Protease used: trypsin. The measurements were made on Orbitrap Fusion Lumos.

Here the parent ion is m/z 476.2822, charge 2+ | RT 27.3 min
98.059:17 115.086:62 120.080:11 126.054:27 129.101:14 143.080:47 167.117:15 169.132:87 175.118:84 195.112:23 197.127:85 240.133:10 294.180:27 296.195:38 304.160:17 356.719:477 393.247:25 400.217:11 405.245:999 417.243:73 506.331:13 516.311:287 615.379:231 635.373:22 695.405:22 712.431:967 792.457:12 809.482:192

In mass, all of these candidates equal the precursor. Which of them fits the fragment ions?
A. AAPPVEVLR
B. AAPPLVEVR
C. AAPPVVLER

Option C.

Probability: 0.99
Explained peaks: 175.12 (y1 +R), 304.16 (y2 +E), 417.24 (y3 +L), 516.31 (y4 +V), 615.38 (y5 +V), 712.43 (y6 +P), 356.72 (y6^2), 809.48 (y7 +P), 405.25 (y7^2), 143.08 (b2 +AA), 240.13 (b3 +P), 400.22 (y3-NH3), 695.41 (y6-NH3), 792.46 (y7-NH3), 115.09 (a2), 167.12 (internal-PP-CO), 169.13 (internal-PV-CO), 195.11 (internal-PP), 197.13 (internal-PV), 294.18 (internal-PPV), 296.20 (internal-PVV), 393.25 (internal-PPVV), 506.33 (internal-PPVVL), 635.37 (internal-PPVVLE)